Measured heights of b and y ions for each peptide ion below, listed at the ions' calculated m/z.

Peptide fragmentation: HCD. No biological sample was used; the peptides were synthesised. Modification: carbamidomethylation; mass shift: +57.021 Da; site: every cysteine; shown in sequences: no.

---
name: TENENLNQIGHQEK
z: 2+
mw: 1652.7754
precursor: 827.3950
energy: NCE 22
mz: [147.113, 231.098, 276.155, 404.214, 474.183, 541.273, 588.226, 590.807, 598.294, 701.310, 711.378, 712.350, 754.342, 776.871, 815.353, 839.437, 943.412, 953.480, 1056.496, 1066.564, 1180.607, 1250.576, 1309.650, 1378.635, 1423.692, 1507.677]
intensity: [14, 14, 12, 15, 10, 21, 11, 5, 83, 22, 25, 100, 11, 11, 10, 19, 12, 47, 17, 14, 28, 16, 8, 9, 5, 6]
annotation: ["y1", "b2", "y2", "y3", "b4", "y4", "b5", "y10(2+)", "y5", "b6", "y6", "y12(2+)", "b13(2+)", "y13(2+)", "b7", "y7", "b8", "y8", "b9", "y9", "y10", "b11", "y11", "b12", "y12", "b13"]

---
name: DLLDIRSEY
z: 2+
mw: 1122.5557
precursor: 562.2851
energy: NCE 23
mz: [182.081, 229.118, 342.202, 398.156, 448.230, 457.229, 471.748, 504.772, 554.257, 570.313, 667.341, 726.414, 782.368, 813.446, 895.452, 942.489]
intensity: [20, 81, 21, 3, 33, 15, 5, 3, 19, 4, 29, 5, 100, 2, 99, 25]
annotation: ["y1", "b2", "b3", "y3", "y7(2+)", "b4", "b8(2+)", "y8(2+)", "y4", "b5", "y5", "b6", "y6", "b7", "y7", "b8"]

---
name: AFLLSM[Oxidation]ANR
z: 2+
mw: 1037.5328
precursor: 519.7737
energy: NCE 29
mz: [175.119, 219.113, 289.162, 297.637, 332.197, 354.179, 360.199, 410.721, 445.281, 507.234, 594.266, 707.350, 820.435, 967.503]
intensity: [3, 87, 4, 4, 47, 6, 7, 15, 1, 13, 100, 83, 59, 1]
annotation: ["y1", "b2", "y2", "y5(2+)", "b3", "y6(2+)", "y3", "y7(2+)", "b4", "y4", "y5", "y6", "y7", "y8"]